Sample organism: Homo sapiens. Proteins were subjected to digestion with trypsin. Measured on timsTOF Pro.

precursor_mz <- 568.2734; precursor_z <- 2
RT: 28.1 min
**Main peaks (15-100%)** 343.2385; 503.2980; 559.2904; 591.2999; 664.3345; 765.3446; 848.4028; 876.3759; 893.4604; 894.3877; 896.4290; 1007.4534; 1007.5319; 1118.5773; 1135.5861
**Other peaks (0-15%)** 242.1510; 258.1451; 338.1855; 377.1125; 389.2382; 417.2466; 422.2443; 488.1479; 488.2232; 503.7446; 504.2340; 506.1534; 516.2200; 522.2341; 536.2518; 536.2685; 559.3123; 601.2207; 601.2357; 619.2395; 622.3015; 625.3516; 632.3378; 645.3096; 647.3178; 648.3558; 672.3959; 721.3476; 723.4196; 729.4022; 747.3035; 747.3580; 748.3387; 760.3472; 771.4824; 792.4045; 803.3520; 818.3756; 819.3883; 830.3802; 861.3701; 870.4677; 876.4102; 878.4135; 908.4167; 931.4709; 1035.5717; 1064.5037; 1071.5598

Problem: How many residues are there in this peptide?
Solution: Number of residues: 10.

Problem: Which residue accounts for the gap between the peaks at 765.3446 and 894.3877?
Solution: Measured gap 129.0431 versus residue mass 129.0426: a match to glutamate (E).

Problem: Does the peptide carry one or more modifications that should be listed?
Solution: Yes. To report: propionamide on C5.

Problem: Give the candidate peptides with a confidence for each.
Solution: AGLEC[+71.0371]SDIEK
Confidence: 99%

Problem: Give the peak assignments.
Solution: 765.3446: y6 | 894.3877: y7 | 591.2999: y5 | 1007.4534: y8 | 876.3759: y7-18 | 389.2382: y3 | 242.1510: b3 | 506.1534: internal EC[+71.0371]SD | 377.1125: internal C[+71.0371]SD | 1064.5037: y9 | 504.2340: y8^2 | 747.3035: b7 | 258.1451: y2-18

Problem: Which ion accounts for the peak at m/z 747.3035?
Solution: At m/z 747.3035 the ion is b7, which denotes the first 7 residues (AGLECSD), charge 1+.